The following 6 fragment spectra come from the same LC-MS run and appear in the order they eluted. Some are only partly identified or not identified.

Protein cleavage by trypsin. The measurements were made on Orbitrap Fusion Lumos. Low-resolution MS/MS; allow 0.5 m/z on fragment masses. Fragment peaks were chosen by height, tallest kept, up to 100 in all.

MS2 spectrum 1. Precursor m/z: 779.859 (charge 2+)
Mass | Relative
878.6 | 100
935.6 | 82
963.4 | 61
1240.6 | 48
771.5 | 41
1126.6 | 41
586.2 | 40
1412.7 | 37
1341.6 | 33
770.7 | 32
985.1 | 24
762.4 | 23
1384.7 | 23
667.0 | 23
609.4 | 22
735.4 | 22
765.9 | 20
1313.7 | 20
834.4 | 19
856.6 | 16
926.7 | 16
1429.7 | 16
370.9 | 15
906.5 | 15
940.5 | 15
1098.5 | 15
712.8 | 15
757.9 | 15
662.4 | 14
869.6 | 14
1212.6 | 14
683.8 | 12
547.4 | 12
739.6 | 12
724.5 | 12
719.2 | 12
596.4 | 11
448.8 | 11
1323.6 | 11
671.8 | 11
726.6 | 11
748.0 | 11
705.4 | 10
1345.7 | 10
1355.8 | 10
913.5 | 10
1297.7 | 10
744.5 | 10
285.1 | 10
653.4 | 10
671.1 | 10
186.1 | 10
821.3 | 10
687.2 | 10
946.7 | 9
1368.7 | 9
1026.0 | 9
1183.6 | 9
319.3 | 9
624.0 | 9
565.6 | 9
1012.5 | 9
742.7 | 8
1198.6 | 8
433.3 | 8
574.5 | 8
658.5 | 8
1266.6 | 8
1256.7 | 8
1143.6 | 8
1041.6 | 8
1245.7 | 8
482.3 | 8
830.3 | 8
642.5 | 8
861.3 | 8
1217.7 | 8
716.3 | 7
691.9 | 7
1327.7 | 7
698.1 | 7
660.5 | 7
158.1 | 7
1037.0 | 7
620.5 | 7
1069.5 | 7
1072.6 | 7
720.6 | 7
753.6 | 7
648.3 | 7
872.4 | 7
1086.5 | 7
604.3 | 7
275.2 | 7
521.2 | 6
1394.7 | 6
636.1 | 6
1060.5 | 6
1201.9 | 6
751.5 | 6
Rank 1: GRFGETE(cam)EYNTAK
Est. probability: 55%
Not ruled out: GRFGE(cam)TEEYNTAK 10%
Explained peaks for the leading candidate: 963.4: b8 | 1240.6: b10 | 1126.6: b9 | 1412.7: b12 | 1341.6: b11 | 770.7: precursor-H2O^2 | 834.4: b7 | 1098.5: a9 | 1212.6: a10 | 547.4: b5 | 596.4: y5 | 1323.6: b11-H2O | 1345.7: y11 | 319.3: y3 | 1012.5: y8 | 1198.6: y10 | 433.3: y4 | 482.3: b8^2 | 1327.7: y11-H2O | 648.3: b6 | 1394.7: b12-H2O | 751.5: y12^2

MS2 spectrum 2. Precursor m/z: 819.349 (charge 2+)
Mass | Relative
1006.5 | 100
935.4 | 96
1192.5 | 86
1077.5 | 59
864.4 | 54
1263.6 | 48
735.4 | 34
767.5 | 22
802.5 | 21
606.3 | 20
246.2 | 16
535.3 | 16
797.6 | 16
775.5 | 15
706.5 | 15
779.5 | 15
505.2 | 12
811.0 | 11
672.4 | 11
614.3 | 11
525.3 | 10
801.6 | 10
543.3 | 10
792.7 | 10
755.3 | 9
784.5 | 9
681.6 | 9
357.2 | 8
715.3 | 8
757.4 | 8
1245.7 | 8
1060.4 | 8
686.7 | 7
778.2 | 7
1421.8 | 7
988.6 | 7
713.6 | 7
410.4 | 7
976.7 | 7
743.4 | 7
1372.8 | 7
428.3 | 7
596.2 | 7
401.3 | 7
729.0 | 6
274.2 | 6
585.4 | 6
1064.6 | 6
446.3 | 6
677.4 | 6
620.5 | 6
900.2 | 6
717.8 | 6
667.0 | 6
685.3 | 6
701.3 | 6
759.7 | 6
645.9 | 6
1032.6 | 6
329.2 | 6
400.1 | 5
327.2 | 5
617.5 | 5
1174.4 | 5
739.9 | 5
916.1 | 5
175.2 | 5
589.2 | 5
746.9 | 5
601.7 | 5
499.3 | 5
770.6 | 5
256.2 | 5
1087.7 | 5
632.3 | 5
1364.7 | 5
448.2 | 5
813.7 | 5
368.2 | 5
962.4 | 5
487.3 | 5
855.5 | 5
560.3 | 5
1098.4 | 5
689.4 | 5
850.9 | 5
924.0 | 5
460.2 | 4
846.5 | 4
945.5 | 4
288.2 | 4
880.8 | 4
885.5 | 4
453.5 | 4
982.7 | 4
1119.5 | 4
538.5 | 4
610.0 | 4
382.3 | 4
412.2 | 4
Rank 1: TN(deam)GTADAAAEEASSDAR
Est. probability: 98%
Mods: deamidation on N2
Calculated mass: 1636.6813 Da
Cleavages seen: 12 of 16
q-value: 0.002
Explained peaks: 1006.5: y10 | 935.4: y9 | 1192.5: y12 | 1077.5: y11 | 864.4: y8 | 1263.6: y13 | 735.4: y7 | 606.3: y6 | 246.2: y2 or a3 | 535.3: y5 | 614.3: b7-H2O | 543.3: b6-H2O | 357.2: b4-H2O | 757.4: b9-NH3 | 428.3: b5-H2O | 274.2: b3 | 446.3: b5 | 685.3: b8-H2O | 175.2: y1 | 589.2: y6-NH3 | 256.2: b3-H2O | 632.3: b7 | 1364.7: y14 | 448.2: y4 | 846.5: y8-H2O | 885.5: b10-H2O

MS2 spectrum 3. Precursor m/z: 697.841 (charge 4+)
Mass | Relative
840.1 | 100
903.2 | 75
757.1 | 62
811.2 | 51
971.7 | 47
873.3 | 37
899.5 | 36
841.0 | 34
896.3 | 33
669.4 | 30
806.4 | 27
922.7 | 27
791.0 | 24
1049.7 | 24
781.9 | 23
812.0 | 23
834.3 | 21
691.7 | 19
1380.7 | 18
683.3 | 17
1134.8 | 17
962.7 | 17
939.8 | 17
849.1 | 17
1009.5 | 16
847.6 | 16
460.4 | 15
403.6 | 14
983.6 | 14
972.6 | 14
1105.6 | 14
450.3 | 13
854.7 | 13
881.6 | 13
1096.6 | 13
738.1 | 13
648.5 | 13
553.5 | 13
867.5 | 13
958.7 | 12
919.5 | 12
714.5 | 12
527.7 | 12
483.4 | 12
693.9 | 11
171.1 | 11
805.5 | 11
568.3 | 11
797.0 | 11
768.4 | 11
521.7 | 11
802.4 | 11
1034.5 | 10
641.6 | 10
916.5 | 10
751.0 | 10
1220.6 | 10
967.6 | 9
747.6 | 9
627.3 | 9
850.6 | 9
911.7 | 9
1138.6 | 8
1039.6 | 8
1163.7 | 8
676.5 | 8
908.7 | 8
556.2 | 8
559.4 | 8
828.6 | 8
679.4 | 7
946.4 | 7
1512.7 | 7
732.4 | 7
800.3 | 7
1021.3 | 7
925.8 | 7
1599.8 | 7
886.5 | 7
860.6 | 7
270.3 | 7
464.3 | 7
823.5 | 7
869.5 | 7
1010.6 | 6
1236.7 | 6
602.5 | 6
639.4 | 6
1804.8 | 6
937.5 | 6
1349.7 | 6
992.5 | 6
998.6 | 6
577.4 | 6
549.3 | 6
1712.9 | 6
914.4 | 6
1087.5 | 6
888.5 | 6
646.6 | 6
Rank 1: GIVSYGLGVHPDLVC(cam)DADLHTYTER picked at isotope +1
Est. probability: 99%
Mods: carbamidomethylation on C15
Calculated mass: 2786.3334 Da
Cleavages seen: 19 of 24
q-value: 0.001
Explained peaks: 840.1: y22^3 | 903.2: y15^2 | 757.1: y20^3 | 811.2: y21^3 | 971.7: y16^2 | 873.3: y23^3 | 669.4: y5 | 806.4: y6 | 1049.7: y18^2 | 1380.7: y11 | 1134.8: y20^2 | 962.7: y16-H2O^2 | 460.4: y7^2 | 983.6: b10 | 1105.6: y9 | 854.7: y14^2 | 738.1: y19^3 | 553.5: y9^2 | 919.5: y7 | 171.1: b2 | 568.3: y4 | 797.0: y13^2 | 1034.5: y8 | 1220.6: y10 | 747.6: b8 | 559.4: b6-H2O | 828.6: b9-H2O | 1021.3: y17^2 | 270.3: b3 | 602.5: y15^3 | 1804.8: y15 | 577.4: b6 | 549.3: a6 | 1087.5: y9-H2O

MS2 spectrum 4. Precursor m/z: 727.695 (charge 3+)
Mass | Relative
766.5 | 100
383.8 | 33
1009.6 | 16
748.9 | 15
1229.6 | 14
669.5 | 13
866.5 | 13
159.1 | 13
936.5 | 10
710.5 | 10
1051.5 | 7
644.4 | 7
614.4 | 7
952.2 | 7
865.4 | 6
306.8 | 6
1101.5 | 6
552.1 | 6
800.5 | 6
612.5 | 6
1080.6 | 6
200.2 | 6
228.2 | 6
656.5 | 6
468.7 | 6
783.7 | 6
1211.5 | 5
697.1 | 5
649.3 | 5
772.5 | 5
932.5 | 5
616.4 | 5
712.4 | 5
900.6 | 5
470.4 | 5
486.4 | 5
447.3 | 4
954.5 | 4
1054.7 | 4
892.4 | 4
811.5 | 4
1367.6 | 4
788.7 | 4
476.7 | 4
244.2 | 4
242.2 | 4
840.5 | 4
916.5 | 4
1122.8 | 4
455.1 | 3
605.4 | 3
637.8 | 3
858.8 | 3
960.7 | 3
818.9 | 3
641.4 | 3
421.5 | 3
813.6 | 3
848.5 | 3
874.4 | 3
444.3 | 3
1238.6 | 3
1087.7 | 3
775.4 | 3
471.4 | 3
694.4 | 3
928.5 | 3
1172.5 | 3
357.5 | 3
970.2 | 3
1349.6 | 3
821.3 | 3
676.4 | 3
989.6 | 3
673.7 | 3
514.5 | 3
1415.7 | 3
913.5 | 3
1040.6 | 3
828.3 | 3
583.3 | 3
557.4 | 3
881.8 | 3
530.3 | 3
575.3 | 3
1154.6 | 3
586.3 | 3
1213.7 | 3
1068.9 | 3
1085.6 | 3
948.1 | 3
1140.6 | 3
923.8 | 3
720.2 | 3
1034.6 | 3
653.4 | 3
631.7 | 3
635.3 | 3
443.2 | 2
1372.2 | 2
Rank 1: LQSDD(cam)PPGSFAGWPGPNLLR
Est. probability: 60%
Not ruled out: LQSD(cam)DPPGSFAGWPGPNLLR 15%
Explained peaks for the leading candidate: 766.5: y7 | 383.8: y7^2 | 1009.6: y9 | 1229.6: b12 | 669.5: y6 | 159.1: immonium W | 936.5: b9-H2O | 614.4: y11^2 | 1101.5: b10 | 1080.6: y10 | 1211.5: b12-H2O | 616.4: b5 | 954.5: b9 | 242.2: b2 | 444.3: b4 | 1172.5: b11 | 1415.7: b13 | 1154.6: b11-H2O | 1034.6: y19^2

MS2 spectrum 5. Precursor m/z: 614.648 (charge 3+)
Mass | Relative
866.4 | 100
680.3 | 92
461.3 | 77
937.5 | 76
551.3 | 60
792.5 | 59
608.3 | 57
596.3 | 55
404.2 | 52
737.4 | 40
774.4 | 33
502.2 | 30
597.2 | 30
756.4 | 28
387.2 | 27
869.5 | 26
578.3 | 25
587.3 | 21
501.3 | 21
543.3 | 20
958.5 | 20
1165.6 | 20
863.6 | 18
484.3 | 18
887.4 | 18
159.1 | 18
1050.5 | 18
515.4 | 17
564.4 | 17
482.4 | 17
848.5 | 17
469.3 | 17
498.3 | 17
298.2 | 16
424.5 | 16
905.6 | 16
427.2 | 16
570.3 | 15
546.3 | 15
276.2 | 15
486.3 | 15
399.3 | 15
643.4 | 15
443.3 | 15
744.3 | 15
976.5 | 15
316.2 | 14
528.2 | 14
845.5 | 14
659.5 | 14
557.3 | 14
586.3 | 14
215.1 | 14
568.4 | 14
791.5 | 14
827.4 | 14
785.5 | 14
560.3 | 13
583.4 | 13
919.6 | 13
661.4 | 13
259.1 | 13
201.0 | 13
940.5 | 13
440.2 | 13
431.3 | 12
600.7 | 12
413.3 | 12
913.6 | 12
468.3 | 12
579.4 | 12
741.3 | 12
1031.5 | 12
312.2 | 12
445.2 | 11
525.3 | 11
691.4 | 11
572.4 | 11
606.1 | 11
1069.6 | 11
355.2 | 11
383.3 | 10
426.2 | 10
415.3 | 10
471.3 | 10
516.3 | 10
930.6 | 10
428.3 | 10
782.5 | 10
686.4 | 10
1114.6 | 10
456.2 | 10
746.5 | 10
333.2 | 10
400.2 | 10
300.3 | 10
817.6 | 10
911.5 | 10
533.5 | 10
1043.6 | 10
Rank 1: LTTTFLDIAE(cam)EFGATR
Est. probability: 30%
Not ruled out: LTTTFLDIAEE(cam)FGATR 30%
Explained peaks for the leading candidate: 866.4: y7 | 680.3: y6 | 937.5: y8 | 551.3: y5 | 792.5: b7 | 404.2: y4 | 387.2: y4-NH3 | 1165.6: y10 | 1050.5: y9 | 564.4: b5 | 469.3: y8^2 | 905.6: b8 | 546.3: b5-H2O | 276.2: y2 | 399.3: b4-H2O | 976.5: b9 | 316.2: b3 | 659.5: b6-H2O | 583.4: y10^2

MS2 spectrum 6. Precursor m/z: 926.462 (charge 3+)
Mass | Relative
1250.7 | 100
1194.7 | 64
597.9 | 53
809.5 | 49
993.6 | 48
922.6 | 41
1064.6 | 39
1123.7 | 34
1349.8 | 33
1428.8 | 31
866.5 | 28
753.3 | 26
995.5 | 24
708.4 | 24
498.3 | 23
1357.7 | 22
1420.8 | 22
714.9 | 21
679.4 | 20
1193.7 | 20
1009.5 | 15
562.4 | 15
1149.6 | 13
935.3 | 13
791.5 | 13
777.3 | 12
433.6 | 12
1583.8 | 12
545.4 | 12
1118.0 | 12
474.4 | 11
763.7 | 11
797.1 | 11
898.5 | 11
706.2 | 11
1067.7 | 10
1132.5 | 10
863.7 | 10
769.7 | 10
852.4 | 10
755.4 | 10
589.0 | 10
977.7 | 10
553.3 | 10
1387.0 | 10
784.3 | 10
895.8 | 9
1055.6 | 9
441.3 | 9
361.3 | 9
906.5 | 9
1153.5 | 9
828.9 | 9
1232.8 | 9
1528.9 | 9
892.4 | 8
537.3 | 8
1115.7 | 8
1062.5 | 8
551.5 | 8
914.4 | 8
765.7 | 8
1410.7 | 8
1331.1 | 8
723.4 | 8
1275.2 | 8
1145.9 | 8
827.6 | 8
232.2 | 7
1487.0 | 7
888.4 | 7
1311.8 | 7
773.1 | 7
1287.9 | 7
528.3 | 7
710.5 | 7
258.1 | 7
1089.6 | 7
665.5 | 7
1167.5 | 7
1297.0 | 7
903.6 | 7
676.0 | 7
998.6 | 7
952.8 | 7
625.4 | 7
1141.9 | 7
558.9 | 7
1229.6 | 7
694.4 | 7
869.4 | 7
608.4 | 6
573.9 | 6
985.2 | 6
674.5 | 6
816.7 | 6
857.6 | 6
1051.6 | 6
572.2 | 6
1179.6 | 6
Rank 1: HIASQTDLEQAYAVGEAAVN(deam)YALEGR
Est. probability: 90%
Mods: deamidation on N20
Calculated mass: 2776.3304 Da
Cleavages seen: 17 of 25
Explained peaks: 1250.7: y12 | 1194.7: b11 | 597.9: b11^2 | 993.6: y9 | 922.6: y8 | 1064.6: y10 | 1123.7: b10 | 1349.8: y13 | 1428.8: b13 | 866.5: b8 | 995.5: b9 | 708.4: y6 | 498.3: b9^2 | 1357.7: b12 | 1420.8: y14 | 714.9: b13^2 | 679.4: b12^2 | 1193.7: y11 | 562.4: b10^2 | 1583.8: y15 | 545.4: y5 | 474.4: y4 | 755.4: b14-H2O^2 | 361.3: y3 | 537.3: b5 | 1410.7: b13-H2O | 232.2: y2 | 1311.8: y25-H2O^2 | 528.3: y5-NH3 | 857.6: b16^2